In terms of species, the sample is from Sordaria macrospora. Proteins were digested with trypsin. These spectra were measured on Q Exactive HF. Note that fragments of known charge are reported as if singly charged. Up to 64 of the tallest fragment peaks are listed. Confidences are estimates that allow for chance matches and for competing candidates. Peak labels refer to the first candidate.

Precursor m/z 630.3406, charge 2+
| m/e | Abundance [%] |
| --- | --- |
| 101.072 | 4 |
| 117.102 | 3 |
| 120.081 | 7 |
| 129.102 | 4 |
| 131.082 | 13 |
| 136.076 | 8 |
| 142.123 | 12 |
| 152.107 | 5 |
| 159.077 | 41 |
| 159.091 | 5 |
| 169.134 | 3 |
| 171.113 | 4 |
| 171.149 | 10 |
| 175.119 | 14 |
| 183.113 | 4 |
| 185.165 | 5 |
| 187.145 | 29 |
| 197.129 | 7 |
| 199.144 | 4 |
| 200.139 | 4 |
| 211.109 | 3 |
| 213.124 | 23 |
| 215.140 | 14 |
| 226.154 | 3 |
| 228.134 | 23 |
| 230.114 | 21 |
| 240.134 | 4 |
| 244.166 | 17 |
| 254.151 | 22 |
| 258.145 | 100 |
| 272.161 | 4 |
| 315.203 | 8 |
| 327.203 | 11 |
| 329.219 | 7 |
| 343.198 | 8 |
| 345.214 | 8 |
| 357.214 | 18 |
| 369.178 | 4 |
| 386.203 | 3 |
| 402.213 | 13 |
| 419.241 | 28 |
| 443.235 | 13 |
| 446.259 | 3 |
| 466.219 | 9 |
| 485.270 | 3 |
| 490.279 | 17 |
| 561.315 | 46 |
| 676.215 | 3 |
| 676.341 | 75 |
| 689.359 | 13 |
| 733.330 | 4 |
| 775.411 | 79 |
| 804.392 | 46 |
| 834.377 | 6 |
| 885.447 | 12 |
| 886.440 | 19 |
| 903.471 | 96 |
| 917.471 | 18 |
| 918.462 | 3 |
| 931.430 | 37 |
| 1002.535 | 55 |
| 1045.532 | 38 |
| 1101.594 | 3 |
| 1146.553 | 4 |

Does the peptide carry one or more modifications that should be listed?
No, none.

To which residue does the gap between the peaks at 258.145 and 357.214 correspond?
gap=99.069; residue=valine (V); residue mass=99.068

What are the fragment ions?
imm Q = 101.072; imm F = 120.081; a2+ = 131.082; b2+ = 159.077; AV internal = 171.113; VV-CO internal = 171.149; y1+ = 175.119; VV internal = 199.144; VQ-CO internal = 200.139; VQ internal = 228.134; b3-H2O+ = 240.134; b3+ = 258.145; VVQ internal = 327.203; a4+ = 329.219; b4+ = 357.214; y3-NH3+ = 402.213; y3+ = 419.241; y8-H2O++ = 443.235; b5+ = 485.270; y4+ = 490.279; y5+ = 561.315; y6+ = 676.341; y7+ = 775.411; y8-NH3+ = 886.440; y8+ = 903.471; y9+ = 1002.535

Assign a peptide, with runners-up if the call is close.
SAVVQVDAAPFR
Estimated confidence: firm, 99%
Next best: none close

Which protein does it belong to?
40S ribosomal protein S8 (SMACR_06264, A0A8S8ZEW7), residues 99 to 110.

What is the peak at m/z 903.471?
The ion observed at m/z 903.471 is y8+. It represents the last 8 residues (QVDAAPFR), charge 1+.

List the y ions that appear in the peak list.
y1, y3, y4, y5, y6, y7, y8 and y9.